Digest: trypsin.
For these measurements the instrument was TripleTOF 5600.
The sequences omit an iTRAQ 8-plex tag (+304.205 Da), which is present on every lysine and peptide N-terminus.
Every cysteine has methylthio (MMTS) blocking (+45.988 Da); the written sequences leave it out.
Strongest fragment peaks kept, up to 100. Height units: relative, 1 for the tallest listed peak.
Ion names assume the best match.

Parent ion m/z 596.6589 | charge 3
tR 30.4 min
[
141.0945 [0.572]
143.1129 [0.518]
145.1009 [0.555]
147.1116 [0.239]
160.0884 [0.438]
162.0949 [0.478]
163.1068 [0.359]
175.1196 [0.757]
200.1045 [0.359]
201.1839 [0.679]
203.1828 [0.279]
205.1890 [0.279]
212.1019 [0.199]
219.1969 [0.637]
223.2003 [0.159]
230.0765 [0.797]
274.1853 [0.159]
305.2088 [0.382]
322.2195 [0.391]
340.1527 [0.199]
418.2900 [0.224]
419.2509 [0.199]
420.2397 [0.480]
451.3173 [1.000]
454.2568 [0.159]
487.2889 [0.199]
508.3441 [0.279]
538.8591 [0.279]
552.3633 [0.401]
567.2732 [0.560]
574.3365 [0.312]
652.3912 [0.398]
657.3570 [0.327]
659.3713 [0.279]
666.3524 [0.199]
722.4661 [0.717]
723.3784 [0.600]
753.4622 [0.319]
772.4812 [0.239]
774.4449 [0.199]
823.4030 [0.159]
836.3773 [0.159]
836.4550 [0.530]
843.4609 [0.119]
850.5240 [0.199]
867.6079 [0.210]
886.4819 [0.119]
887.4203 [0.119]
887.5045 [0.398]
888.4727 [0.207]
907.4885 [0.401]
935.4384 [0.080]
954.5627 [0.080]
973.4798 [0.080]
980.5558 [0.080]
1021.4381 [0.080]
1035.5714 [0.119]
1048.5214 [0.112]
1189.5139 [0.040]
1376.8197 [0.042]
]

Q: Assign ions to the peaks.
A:
ion	m/z
y1	451.3173
y2	508.3441
y4	652.3912
b1	420.2397
b2	567.2732
b3	666.3524
b4	723.3784
b5	836.4550
b6	907.4885
b4-CH4SO	659.3713

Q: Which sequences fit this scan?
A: DM[Oxidation]VGIAQTGSGK [probable, 90%]

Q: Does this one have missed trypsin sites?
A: The peptide contains none.

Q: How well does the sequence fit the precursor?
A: From the calculated m/z, 596.6642, an error of -8.9 ppm follows.